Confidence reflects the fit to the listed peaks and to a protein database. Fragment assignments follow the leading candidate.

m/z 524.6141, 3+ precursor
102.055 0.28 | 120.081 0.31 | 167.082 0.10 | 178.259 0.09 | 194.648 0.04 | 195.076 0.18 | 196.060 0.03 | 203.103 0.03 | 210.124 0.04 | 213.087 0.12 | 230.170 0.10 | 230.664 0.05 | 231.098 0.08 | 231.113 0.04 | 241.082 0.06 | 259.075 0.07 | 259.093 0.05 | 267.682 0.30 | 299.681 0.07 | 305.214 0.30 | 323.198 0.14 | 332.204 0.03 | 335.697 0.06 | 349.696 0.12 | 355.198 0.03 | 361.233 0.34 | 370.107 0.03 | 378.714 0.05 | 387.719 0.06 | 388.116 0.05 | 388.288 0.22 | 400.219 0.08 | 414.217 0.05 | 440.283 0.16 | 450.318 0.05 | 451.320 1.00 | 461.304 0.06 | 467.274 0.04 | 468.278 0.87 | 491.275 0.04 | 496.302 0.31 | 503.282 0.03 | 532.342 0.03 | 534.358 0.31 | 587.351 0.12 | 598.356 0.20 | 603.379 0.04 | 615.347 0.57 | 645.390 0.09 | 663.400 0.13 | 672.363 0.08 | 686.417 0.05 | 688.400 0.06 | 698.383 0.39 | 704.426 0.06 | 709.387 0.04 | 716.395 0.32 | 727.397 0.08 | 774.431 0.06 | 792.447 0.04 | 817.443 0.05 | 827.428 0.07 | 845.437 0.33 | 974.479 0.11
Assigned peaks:
102.06	Imm-E
120.08	Imm-F
203.10	internal TE-CO
213.09	internal TE-H2O
231.10	internal TE
241.08	internal EE-H2O
259.09	internal EE
267.68	y_2-CH4SO^2
299.68	y_2^2
305.21	whole tag
355.20	y_3-H2O^2
440.28	a_1
451.32	y_1
468.28	b_1
503.28	prec-CH4SO^3
534.36	y_2-CH4SO
587.35	a_2
598.36	y_2
615.35	b_2
663.40	y_3-CH4SO
688.40	a_3
698.38	b_3-H2O
709.39	y_3-H2O
716.40	b_3
727.40	y_3
792.45	y_4-CH4SO
817.44	a_4
827.43	b_4-H2O
845.44	b_4
974.48	b_5
Putative peptide: (tmtpro)-YFTEEM(ox)K(tmtpro) (confidence 99%)
Elemental formula: C59[13C]14H112N10[15N]4O21S | Mass error: +0.4 ppm | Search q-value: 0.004 | Source protein: Myomesin 2 (Myom2, Q14BI5) | Location: 1255-1261 | Organism: Mus musculus

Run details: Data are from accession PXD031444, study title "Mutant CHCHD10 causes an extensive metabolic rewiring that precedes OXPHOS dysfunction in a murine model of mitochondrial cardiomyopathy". organism=Mus musculus. Recorded for this sample: material: heart. Digestion protease: trypsin. Fragmentation was carried out by HCD, with Orbitrap Fusion Lumos as the instrument.